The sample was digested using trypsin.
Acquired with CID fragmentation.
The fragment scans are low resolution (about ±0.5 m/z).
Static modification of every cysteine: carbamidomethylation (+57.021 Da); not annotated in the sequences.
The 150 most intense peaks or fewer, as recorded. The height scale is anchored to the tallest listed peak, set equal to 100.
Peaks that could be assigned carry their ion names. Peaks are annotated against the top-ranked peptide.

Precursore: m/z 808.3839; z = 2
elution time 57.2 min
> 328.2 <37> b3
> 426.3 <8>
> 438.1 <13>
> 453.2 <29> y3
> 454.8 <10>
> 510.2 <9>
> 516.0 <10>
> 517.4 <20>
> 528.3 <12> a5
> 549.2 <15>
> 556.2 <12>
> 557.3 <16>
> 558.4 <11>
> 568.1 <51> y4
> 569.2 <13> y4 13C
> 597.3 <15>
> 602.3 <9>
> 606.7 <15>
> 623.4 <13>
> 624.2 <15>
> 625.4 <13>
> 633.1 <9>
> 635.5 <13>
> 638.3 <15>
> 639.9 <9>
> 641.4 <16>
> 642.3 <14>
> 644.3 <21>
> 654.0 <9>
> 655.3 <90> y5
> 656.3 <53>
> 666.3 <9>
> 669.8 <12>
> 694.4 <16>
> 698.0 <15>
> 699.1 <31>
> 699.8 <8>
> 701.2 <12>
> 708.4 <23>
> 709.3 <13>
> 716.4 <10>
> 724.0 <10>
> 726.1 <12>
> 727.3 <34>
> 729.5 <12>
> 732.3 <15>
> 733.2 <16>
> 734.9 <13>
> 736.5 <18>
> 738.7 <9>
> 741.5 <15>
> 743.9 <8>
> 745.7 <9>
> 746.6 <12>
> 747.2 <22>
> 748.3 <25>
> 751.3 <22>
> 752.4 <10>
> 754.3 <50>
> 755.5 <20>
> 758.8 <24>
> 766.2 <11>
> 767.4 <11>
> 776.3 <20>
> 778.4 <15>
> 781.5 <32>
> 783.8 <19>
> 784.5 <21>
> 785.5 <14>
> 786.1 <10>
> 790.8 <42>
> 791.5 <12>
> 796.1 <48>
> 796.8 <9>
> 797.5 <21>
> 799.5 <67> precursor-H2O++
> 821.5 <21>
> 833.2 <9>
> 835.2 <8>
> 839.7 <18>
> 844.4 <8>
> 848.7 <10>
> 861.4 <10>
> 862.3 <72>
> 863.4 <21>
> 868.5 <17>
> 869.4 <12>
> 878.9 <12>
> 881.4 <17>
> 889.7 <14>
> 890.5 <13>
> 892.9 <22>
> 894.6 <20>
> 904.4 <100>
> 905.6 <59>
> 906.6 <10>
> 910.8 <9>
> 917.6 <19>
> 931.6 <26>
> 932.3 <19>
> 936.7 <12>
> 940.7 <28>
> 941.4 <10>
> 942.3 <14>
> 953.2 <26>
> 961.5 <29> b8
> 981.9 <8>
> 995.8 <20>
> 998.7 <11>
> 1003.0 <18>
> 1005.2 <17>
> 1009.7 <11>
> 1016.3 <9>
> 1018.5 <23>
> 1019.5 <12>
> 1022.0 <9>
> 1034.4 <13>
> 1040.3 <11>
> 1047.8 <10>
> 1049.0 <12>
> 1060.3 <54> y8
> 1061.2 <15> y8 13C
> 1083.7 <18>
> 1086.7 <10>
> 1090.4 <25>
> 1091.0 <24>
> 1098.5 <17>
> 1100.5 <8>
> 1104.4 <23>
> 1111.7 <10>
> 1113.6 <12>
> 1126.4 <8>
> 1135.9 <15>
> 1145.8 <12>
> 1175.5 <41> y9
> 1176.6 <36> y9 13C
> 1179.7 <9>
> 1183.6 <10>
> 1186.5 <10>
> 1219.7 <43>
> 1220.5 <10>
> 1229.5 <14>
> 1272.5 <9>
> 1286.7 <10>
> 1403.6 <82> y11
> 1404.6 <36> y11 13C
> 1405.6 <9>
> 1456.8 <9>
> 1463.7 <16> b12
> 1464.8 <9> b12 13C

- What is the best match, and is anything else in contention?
  VIDLDEEFSDNWK[Label:13C(6)]
How sure: 99%

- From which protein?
  Desmoglein-1-alpha (Dsg1a, Q61495), residues 292 to 304; the same sequence is also encoded elsewhere (other genes: 2).

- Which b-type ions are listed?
  b3, b8 and b12.